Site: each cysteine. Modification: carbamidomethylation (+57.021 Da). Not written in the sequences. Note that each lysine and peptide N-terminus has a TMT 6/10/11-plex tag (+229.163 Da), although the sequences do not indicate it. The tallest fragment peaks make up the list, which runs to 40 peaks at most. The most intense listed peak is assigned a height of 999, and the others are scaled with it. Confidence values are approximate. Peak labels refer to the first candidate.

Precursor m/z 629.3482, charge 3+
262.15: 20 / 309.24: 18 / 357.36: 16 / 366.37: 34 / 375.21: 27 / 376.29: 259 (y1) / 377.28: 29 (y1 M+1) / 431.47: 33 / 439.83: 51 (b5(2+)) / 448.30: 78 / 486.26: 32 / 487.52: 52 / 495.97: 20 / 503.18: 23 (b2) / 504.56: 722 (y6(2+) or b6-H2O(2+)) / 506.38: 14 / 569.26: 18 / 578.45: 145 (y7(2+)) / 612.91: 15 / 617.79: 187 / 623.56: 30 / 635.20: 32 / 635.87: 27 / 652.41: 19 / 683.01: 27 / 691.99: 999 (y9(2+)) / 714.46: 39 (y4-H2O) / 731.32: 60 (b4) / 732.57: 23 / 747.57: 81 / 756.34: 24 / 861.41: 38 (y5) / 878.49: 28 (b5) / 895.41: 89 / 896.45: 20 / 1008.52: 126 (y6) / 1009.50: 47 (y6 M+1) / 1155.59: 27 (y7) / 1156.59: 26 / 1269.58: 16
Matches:
1. CLEVFFEGWLK - 99%
PTMs: only the fixed ones
Elemental formula: C85[13C]8H138N16[15N]2O21S
Explained intensity: 73%
Cleavages seen: 5 of 10
Neutral mass: 1885.023 Da
Order taken from the database: C1-L2, E3-V4, E7-L10

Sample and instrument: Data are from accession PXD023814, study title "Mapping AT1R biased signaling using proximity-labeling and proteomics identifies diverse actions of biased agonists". The sample derives from Homo sapiens. Recorded for this sample: material: cells (streptavidin-enriched proximity-labeled proteins); genotype: doxycycline-inducible AT1R-APEX overexpression; extract: biotin-streptavidin enrichment; method: TMT multiplexed labeling, Orbitrap. Digestion was done with trypsin. The experiment used CID for fragmentation. Expect fragment mass errors of up to 0.5 m/z.